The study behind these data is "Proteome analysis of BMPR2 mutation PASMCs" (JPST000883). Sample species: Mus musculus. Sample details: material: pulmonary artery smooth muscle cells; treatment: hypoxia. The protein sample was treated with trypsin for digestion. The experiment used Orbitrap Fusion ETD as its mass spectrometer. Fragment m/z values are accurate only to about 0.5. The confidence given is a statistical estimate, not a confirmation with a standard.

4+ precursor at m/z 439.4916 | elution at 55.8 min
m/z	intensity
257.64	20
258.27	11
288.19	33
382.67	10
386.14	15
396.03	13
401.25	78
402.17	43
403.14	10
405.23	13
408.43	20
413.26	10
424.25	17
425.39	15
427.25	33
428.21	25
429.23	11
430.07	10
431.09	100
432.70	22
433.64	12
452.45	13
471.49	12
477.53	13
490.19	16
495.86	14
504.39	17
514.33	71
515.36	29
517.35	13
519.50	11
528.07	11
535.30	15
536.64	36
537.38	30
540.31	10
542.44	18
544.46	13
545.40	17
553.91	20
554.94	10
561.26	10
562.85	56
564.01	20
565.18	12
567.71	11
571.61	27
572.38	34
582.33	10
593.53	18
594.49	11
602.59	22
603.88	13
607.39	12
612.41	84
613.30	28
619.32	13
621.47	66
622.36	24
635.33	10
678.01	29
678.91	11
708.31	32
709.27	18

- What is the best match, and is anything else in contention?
  LSFQHDPETSVLILR
Assignment confidence: 0.99
Competing matches: none found

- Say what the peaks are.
  612.41 b11-H2O^2 | 401.25 y3 | 514.33 y4 | 621.47 b11^2 | 562.85 b10-H2O^2 or y10-H2O^2 | 427.25 y11^3 | 288.19 y2 | 515.36 y4 M+1 | 678.01 b12^2 | 413.26 b7^2

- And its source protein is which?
  Neutral alpha-glucosidase AB (Ganab, Q8BHN3), residues 915 to 929.